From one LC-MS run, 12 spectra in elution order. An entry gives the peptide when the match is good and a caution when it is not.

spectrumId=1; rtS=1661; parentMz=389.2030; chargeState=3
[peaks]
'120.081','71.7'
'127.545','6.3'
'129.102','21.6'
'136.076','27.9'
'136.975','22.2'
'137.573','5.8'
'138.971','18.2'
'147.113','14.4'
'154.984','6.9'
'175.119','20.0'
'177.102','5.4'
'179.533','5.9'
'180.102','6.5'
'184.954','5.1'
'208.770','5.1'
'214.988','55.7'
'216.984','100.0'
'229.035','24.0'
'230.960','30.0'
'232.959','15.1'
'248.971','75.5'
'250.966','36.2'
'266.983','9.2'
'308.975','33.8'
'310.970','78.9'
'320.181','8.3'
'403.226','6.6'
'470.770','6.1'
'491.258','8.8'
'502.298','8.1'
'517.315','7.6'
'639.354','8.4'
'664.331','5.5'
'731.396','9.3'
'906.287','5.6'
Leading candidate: SPDGAVHVVER (high)
Order taken from the database: S1-P2, D3-V6, V9-E10
Identified fragments:
175.119	y1
320.181	y5^2
403.226	y3
491.258	y9^2
502.298	y4
639.354	y5

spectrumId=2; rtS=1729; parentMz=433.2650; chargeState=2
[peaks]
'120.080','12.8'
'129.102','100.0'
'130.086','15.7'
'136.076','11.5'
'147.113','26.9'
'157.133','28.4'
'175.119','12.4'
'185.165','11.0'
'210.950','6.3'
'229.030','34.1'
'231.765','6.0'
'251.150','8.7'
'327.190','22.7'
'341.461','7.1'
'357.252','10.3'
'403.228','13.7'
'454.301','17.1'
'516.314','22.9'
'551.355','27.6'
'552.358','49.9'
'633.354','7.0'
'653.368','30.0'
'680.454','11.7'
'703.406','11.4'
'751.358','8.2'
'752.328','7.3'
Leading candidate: no peptide assigned

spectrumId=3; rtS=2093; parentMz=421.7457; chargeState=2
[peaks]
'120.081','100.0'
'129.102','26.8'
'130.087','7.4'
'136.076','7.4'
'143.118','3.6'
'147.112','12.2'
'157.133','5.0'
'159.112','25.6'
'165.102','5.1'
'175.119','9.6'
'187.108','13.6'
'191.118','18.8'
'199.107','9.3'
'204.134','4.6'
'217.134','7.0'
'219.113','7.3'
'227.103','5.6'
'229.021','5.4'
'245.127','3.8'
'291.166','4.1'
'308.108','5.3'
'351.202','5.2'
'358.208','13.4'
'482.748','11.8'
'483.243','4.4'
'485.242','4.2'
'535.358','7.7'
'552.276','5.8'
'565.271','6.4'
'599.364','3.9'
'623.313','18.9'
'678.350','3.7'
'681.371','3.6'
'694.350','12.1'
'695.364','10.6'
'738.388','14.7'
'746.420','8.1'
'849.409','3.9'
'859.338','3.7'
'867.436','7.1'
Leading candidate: not identified

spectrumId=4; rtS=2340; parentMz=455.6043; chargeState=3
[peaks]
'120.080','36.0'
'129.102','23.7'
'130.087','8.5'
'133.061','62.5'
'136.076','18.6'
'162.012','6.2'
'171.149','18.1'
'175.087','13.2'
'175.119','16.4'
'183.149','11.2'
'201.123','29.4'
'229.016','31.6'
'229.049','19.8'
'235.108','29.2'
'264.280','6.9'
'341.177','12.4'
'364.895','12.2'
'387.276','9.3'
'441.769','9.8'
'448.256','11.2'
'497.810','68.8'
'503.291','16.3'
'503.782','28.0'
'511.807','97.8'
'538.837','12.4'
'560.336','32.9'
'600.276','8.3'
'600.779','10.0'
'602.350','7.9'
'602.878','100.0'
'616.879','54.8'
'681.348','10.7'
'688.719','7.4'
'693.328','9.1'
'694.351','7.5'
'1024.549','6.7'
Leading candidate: KREERPLIPIN (moderate)
Identified fragments:
133.061	y1
503.291	b8-NH3^2
511.807	b8^2
560.336	b9^2
616.879	b10^2

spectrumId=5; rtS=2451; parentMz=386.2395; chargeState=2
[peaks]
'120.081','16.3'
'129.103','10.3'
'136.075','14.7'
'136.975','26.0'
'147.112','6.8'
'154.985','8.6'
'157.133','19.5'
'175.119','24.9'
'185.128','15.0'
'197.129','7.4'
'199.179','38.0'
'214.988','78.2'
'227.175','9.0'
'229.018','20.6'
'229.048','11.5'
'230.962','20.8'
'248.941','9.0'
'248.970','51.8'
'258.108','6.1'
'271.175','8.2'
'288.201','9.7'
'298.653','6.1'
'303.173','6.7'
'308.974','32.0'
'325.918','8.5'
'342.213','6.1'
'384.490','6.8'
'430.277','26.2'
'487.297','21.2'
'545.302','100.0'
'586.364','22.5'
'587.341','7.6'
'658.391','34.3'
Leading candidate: IIDAALR (high)
Order taken from the database: none
Identified fragments:
175.119	y1
199.179	a2
227.175	b2
258.108	internal DAA
271.175	y2-NH3
288.201	y2
342.213	y3-NH3
430.277	y4
545.302	y5
658.391	y6

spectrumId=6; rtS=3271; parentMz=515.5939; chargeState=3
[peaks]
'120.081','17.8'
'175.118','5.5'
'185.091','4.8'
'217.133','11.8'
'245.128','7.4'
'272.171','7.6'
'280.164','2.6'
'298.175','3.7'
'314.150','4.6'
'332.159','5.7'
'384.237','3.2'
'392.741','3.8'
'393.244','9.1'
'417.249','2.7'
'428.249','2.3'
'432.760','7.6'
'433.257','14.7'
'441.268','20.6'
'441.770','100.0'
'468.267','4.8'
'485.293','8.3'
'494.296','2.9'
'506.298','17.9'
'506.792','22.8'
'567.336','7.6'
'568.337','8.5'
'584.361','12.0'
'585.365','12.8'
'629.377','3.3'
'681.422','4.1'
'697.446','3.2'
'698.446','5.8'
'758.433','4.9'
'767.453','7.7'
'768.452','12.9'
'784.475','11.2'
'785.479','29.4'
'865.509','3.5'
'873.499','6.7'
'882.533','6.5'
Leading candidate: no confident match

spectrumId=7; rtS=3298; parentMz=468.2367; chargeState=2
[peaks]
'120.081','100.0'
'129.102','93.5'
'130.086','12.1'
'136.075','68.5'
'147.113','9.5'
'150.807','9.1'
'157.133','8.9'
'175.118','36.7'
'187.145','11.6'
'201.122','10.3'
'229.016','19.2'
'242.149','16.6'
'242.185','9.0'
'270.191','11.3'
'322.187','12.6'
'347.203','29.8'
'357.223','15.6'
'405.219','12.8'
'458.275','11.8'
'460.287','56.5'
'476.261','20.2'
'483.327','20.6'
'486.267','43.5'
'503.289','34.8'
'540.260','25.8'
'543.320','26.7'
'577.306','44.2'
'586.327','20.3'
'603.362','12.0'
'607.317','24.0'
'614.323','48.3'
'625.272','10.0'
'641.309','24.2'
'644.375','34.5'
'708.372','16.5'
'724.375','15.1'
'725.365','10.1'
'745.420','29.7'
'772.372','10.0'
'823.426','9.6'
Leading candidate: unknown

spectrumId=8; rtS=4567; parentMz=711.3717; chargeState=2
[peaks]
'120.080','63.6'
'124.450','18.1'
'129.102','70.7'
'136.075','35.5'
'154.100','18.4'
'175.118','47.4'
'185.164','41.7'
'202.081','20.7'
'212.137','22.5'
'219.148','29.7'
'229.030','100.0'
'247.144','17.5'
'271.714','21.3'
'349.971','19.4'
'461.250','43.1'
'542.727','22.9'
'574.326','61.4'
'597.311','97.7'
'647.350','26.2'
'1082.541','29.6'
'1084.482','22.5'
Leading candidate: unassigned

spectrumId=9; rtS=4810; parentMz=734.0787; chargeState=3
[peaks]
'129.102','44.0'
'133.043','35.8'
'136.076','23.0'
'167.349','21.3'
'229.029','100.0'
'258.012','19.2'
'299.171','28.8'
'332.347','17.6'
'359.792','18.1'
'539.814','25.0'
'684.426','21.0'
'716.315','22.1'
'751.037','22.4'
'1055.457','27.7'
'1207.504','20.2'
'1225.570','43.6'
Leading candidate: no peptide assigned

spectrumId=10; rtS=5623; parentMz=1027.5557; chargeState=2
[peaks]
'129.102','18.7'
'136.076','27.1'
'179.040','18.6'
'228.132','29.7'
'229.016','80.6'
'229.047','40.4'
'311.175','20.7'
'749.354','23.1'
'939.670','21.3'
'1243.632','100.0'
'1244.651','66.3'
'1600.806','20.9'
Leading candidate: LNLSGVNLPGVLQQGC(+57.02)VSAK (low)
Identified fragments:
129.102	y1-H2O
228.132	b2
749.354	y7
1243.632	y12

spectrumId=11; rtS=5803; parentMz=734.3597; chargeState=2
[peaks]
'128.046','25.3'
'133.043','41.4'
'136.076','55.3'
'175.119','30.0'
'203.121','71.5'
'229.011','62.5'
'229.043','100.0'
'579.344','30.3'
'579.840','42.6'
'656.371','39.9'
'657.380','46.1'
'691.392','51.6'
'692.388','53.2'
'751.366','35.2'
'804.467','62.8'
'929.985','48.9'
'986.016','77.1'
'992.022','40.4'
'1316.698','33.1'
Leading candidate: not identified

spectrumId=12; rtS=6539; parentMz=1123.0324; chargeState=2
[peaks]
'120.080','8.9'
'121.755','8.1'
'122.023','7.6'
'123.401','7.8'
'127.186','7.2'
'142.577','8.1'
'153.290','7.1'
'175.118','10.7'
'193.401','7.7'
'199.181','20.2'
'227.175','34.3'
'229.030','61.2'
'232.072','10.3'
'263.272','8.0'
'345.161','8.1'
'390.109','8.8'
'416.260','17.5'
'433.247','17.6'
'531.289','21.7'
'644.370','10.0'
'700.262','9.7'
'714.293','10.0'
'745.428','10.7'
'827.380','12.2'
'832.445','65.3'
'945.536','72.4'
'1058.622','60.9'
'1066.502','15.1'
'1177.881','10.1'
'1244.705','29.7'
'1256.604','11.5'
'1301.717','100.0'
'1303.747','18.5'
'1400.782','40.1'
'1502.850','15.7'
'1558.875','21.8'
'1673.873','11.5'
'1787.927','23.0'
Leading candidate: no reliable match

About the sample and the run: The sample is from Homo sapiens. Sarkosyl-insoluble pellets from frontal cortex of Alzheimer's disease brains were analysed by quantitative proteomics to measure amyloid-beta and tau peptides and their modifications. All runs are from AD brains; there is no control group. Sample conditions: material: frontal cortex; clinical group: Alzheimer's disease. Proteolysis: trypsin. Instrument: Orbitrap Eclipse (fragmentation by HCD).